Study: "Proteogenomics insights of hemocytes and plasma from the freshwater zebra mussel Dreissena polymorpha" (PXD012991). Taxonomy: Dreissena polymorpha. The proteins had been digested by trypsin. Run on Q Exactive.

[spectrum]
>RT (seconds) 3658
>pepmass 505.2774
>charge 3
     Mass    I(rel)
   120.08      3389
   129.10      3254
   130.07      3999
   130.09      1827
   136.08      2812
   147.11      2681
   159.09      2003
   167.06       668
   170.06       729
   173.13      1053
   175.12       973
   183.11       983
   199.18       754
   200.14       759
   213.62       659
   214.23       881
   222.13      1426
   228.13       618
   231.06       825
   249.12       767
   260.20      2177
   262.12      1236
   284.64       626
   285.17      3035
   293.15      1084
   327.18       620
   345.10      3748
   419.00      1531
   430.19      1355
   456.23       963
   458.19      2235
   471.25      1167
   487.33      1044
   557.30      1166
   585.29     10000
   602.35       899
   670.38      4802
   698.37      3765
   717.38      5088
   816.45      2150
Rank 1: RQWNLVDDNLLK
Posterior probability: 99%
PTMs: none
Elemental formula: C67H108N20O20
Calculated monoisotopic mass: 1512.8049 Da
Mass error: +3.6 ppm
Explained intensity: 69%
Bonds covered: 9 of 11
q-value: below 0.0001
Taxon: Dreissena polymorpha
Observed mass: 1512.810 Da
Order taken from the database: R1-Q2, N9-L10
What each peak is:
- y1, 147.11
- y2, 260.20
- y4, 487.33
- y5, 602.35
- y6, 717.38
- y7, 816.45
- b2, 285.17
- b3, 471.25
- b4, 585.29
- b4++, 293.15
- b5, 698.37
- y1-H2O, 129.10
- y1-NH3, 130.09
- b4-NH3++, 284.64
- a4, 557.30
- a5, 670.38
- NL-CO internal, 200.14
- NL internal, 228.13
- DD internal, 231.06
- DDN internal, 345.10
- DDNL internal, 458.19
- immonium W, 159.09